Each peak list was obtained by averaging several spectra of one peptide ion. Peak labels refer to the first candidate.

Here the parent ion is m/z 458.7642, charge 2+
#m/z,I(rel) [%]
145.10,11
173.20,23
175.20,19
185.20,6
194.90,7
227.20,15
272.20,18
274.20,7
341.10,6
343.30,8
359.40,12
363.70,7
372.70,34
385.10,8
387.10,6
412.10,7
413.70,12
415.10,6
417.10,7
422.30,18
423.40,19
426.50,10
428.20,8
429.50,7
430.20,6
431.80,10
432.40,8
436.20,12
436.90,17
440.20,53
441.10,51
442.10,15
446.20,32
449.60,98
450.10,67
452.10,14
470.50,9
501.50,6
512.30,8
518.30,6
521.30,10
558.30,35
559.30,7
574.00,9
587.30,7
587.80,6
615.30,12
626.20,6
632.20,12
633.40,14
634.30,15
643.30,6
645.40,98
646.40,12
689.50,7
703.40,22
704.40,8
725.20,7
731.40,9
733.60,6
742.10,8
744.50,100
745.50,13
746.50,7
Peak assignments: y1 +R 175.20 | y2 +V 274.20 | y4 +NL 501.50 | y5 +G 558.30 | y6 +S 645.40 | y7 +V 744.50 | y7++ 372.70 | b2 +TA 173.20 | b3 +V 272.20 | b7 643.30 | b6-H2O 512.30 | a2 145.10 | parent-H2O++ 449.60 | y5 13C 559.30 | y6 13C 646.40 | y7 13C 745.50
Sequence: TAVSGNLVR
Estimated confidence: 99%
Mods: none
Bond coverage: 6 of 8
Taxon: Schizosaccharomyces pombe
Order taken from the database: T1-A2, N6-L7

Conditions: The sample comes from Schizosaccharomyces pombe. The data were collected using CID fragmentation. Expect fragment mass errors of up to 0.5 m/z.